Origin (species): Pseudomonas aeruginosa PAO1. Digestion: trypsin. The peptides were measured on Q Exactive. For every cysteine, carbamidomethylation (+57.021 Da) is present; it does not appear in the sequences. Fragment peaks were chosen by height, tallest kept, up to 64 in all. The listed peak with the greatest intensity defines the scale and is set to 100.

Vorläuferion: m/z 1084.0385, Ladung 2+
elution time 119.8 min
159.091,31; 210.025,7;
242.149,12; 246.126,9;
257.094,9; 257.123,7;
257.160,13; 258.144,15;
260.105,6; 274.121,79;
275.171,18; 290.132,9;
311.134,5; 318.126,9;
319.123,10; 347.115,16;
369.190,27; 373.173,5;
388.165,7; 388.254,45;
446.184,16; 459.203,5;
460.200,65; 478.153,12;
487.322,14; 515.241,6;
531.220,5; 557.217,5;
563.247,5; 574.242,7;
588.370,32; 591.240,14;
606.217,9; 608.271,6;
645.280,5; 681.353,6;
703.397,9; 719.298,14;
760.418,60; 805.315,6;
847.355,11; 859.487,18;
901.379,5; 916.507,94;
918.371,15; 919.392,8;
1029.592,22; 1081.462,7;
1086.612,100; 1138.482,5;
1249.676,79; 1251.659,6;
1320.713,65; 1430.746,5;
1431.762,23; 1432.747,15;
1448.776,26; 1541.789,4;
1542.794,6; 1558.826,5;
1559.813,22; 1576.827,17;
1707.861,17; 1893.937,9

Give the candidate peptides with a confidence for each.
{"LCWMQQAYGLGVGDTVLQK": 0.99}

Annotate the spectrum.
* 1086.61 = y11
* 916.51 = y9
* 1249.68 = y12
* 274.12 = b2
* 460.20 = b3
* 1320.71 = y13
* 760.42 = y7
* 388.25 = y3
* 588.37 = y5
* 159.09 = Imm-W
* 1448.78 = y14
* 1029.59 = y10
* 1559.81 = y15-NH3
* 859.49 = y8
* 275.17 = y2
* 1707.86 = y16
* 1576.83 = y15
* 347.12 = int. CW
* 446.18 = int. WMQ
* 258.14 = y2-NH3
* 719.30 = b5
* 487.32 = y4
* 591.24 = b4
* 257.16 = y2-H2O
* 242.15 = int. LQ
* 478.15 = int. CWM
* 847.36 = b6
* 319.12 = int. CW-CO
* 606.22 = int. CWMQ
* 318.13 = int. WM
* 703.40 = y6
* 246.13 = a2
* 1893.94 = y17
* 290.13 = int. WM-CO
* 1081.46 = b8
* 257.12 = int. QQ
* 574.24 = int. WMQQ
* 388.17 = int. MQQ
* 260.11 = int. MQ
* 459.20 = int. MQQA
* 373.17 = int. VGDT
* 1138.48 = b9
* 1558.83 = y15-H2O
* 563.25 = a4

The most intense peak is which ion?
The peak at m/z 1086.612 is y11: the last 11 residues (GLGVGDTVLQK), charge 1+.

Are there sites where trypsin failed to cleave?
Count: 0.

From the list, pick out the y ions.
y2, y3, y4, y5, y6, y7, y8, y9, y10, y11, y12, y13, y14, y15, y16 and y17.